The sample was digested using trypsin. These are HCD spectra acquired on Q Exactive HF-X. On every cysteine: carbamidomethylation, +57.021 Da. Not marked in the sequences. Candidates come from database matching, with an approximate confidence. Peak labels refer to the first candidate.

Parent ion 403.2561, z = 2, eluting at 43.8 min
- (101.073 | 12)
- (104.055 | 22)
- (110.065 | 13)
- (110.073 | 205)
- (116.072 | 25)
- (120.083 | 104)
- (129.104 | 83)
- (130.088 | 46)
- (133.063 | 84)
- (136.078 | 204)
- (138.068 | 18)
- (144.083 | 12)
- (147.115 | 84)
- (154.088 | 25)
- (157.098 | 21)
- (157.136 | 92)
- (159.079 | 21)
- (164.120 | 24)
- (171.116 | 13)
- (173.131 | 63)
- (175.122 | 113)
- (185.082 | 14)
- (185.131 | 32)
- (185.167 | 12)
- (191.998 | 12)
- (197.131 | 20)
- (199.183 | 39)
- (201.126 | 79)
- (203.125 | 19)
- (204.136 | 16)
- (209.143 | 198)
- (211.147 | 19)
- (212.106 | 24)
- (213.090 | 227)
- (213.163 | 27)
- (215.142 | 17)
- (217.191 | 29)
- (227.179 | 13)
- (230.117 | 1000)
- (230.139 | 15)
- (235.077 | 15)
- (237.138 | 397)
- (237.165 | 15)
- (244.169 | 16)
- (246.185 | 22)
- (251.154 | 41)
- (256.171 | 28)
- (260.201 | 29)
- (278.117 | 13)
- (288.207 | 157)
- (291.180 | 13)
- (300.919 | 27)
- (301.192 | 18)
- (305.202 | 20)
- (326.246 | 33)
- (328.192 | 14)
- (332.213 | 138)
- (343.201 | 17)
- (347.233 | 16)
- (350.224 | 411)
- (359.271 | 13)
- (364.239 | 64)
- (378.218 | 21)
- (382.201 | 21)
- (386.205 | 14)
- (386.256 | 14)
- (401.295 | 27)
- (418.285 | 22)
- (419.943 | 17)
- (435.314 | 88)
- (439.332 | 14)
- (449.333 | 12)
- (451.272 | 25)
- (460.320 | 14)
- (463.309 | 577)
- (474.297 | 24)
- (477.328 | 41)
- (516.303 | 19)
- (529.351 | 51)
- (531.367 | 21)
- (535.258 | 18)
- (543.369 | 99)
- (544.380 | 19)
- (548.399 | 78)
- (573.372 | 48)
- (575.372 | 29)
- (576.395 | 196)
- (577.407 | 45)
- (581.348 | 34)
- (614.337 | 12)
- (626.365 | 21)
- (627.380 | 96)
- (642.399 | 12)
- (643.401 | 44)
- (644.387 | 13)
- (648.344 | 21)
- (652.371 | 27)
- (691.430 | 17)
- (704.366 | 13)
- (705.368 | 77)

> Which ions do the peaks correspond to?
{"imm. H": 110.073, "y(1)": 133.063, "internal-VI-CO": 185.167, "internal-II-CO": 199.183, "a(2)": 209.143, "internal-LP": 211.147, "y(2)-H2O": 212.106, "y(2)-NH3": 213.090, "internal-VI": 213.163, "internal-II": 227.179, "y(2)": 230.117, "b(2)": 237.138, "internal-VII": 326.246, "b(3)-H2O": 332.213, "y(3)": 343.201, "b(3)": 350.224, "a(4)": 435.314, "internal-VIIL": 439.332, "b(4)": 463.309, "a(5)": 548.399, "b(5)": 576.395}

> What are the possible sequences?
#1 HVIILPN [highly likely]

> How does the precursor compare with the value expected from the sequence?
The calculated value is m/z 403.2502, and the resulting error is +14.7 ppm.